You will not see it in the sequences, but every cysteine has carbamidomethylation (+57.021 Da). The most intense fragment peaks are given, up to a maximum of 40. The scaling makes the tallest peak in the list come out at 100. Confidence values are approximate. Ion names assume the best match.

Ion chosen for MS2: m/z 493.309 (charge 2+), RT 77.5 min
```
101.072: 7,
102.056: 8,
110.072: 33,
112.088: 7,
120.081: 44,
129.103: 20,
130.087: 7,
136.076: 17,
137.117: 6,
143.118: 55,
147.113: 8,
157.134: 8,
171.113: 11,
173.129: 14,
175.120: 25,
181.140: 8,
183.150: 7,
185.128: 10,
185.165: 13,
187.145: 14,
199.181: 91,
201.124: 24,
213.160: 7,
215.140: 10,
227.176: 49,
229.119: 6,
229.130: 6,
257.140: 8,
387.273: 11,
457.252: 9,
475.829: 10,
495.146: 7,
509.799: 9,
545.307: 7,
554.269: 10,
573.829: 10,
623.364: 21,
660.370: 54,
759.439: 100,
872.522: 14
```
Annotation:
| m/z | ion |
|---|---|
| 175.12 | y1+ +R |
| 387.27 | y3+ +LV |
| 660.37 | y6+ +GTN[Deamidated] |
| 759.44 | y7+ +V |
| 872.52 | y8+ +L |
| 227.18 | b2+ +IL |
| 199.18 | a2+ |
| 185.17 | int LV-CO |
| 201.12 | int N[Deamidated]L-CO |
| 213.16 | int LV |
| 229.12 | int N[Deamidated]L |
| 112.09 | immonium R-NH3 |
Proposed peptide: ILVGTN[Deamidated]LVR - confident, 99%
Calculated monoisotopic mass: 984.5968 Da | Intensity explained: 51% | Bonds covered: 5 of 8 | From protein: Vacuolar protein sorting-associated protein 35 (VPS35, Q96QK1)

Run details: The analysed material came from Homo sapiens. The sample: strain: SH-SY5Y; material: cells; genotype: tetracycline-inducible TrkA expression, induced; treatment: NGF, unstimulated control (SILAC mix); method: Q Exactive, triple SILAC labelling; extract: TrkA interactome pull-down; silac time points: 0, 5, 10 min. Enzymatic digestion was performed using trypsin. Dissociation method: HCD.